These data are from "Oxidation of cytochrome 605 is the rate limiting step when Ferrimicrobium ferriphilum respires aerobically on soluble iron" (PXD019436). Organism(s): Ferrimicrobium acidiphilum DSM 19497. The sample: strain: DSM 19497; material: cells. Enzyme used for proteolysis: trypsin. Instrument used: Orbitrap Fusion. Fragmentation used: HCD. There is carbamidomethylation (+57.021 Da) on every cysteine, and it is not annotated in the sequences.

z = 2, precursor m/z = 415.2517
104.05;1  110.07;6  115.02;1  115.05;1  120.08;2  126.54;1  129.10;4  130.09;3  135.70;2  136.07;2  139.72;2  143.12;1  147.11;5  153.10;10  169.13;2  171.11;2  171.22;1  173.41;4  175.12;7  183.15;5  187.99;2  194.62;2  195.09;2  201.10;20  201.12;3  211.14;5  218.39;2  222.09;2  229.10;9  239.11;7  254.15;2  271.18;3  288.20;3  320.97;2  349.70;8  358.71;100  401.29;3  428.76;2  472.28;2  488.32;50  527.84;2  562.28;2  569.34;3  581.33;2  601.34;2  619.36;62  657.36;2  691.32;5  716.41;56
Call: IPMSLIR
Confidence: high
Modified residues: none
Calculated monoisotopic mass: 828.4891 Da
Bond coverage: 6 of 6
Source protein: Fumarate hydratase class II (fumC, A0A0D8FX52)
Position in protein: 41-47
Protein's organism: Ferrimicrobium acidiphilum
Observed mass: 828.489 Da
Stretches of unproven order: none
Fragment ions: 104.05 = M immonium | 175.12 = y1 | 183.15 = a2 | 201.10 = internal PM-CO | 201.12 = internal SL | 211.14 = b2 | 229.10 = internal PM | 271.18 = y2-NH3 | 288.20 = y2 | 349.70 = y6-H2O++ | 358.71 = y6++ | 401.29 = y3 | 488.32 = y4 | 601.34 = y5-H2O | 619.36 = y5 | 716.41 = y6